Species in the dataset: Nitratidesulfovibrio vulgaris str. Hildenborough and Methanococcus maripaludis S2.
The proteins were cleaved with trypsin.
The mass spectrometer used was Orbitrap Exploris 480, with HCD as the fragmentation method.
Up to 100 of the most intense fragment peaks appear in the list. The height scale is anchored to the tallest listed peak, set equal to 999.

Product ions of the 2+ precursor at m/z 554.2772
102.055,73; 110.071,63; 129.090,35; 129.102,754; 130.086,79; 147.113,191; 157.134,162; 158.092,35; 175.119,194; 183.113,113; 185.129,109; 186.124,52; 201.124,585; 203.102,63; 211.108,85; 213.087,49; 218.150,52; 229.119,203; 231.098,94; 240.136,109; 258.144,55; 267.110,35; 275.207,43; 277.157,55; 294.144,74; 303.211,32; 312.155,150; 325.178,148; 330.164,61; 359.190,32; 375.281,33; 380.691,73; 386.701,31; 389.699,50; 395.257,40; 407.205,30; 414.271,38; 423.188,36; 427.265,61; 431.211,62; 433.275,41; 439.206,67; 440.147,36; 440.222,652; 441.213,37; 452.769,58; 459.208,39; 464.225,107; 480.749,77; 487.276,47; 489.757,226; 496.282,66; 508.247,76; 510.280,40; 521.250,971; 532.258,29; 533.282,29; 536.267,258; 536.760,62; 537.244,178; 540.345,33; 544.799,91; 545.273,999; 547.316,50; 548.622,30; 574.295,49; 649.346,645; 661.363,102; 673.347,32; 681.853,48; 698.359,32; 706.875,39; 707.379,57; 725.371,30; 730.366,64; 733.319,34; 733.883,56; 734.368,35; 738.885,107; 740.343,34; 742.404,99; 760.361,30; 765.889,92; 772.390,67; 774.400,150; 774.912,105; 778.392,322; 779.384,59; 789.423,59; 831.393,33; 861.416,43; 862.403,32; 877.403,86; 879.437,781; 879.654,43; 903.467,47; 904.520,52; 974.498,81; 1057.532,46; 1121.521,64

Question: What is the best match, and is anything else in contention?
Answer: {"EVTEKGGTMR": 0.99}

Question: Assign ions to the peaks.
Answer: 545.273 = parent-H2O²⁺, 521.250 = y5, 879.437 = y8, 440.222 = y8²⁺, 649.346 = y6, 201.124 = a2, 778.392 = y7, 489.757 = y9²⁺, 229.119 = b2, 175.119 = y1, 312.155 = b3-H2O, 325.178 = y6²⁺, 240.136 = internal EK-H2O, 464.225 = y4, 231.098 = internal TE, 211.108 = b2-H2O, 480.749 = y9-H2O²⁺, 102.055 = a1, 380.691 = y7-H2O²⁺, 203.102 = internal TE-CO, 431.211 = y8-H2O²⁺, 330.164 = b3, 258.144 = internal EK, 186.124 = internal KG, 389.699 = y7²⁺, 213.087 = internal TE-H2O, 861.416 = y8-H2O, 459.208 = b4, 158.092 = y1-NH3, 862.403 = y8-NH3, 359.190 = internal TEK, 407.205 = y3

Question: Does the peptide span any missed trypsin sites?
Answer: Missed cleavages: 1; C-terminal to K5.